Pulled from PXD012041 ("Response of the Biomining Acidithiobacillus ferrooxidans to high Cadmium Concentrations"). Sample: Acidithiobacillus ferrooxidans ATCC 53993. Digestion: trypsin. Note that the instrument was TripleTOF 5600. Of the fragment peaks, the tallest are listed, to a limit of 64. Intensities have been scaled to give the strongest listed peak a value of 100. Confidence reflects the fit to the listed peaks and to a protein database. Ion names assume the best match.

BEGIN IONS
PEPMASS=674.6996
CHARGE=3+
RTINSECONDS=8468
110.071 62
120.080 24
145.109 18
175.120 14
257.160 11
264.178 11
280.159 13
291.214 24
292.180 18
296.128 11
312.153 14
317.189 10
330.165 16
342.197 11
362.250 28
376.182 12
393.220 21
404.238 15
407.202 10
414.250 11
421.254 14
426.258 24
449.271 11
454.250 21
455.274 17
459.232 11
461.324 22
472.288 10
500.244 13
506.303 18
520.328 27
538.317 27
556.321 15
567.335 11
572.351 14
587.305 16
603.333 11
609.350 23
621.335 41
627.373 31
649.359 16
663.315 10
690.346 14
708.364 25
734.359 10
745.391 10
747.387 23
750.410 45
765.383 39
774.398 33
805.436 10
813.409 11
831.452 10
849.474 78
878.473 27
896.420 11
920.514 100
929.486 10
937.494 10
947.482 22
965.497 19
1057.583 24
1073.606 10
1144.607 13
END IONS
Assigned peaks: 175.120: y1+ +R | 421.254: y3+ +FV | 520.328: y4+ +V | 649.359: y5+ +E | 750.410: y6+ +T | 849.474: y7+ +V | 920.514: y8+ +A | 1057.583: y9+ +H | 1144.607: y10+ +S | 292.180: b1+ +(+144.10)-F | 393.220: b2+ +T | 506.303: b3+ +L | 621.335: b4+ +D | 708.364: b5+ +S | 765.383: b6+ +G | 878.473: b7+ +L | 965.497: b8+ +S | 587.305: b10++ +HA | 257.160: y2-NH3+ | 831.452: y7-H2O+ | 603.333: b4-H2O+ | 690.346: b5-H2O+ | 747.387: b6-H2O+ | 947.482: b8-H2O+ | 264.178: a1+ | 312.153: TLD-H2O internal | 330.165: TLD internal | 376.182: EVF internal | 110.071: imm(H) | 120.080: imm(F) | 145.109: tag ion
Leading candidate: (+144.10)-FTLDSGLSHAVTEVFVR
Match confidence: 99%
Modified residues: an iTRAQ 4-plex tag on the N-terminus
Formula: C89[13C]3H144N23[15N]O27
Calculated mass: 2021.0704 Da
Explained intensity: 61%
Protein's organism: Acidithiobacillus ferrooxidans
Measured neutral mass: 2021.077 Da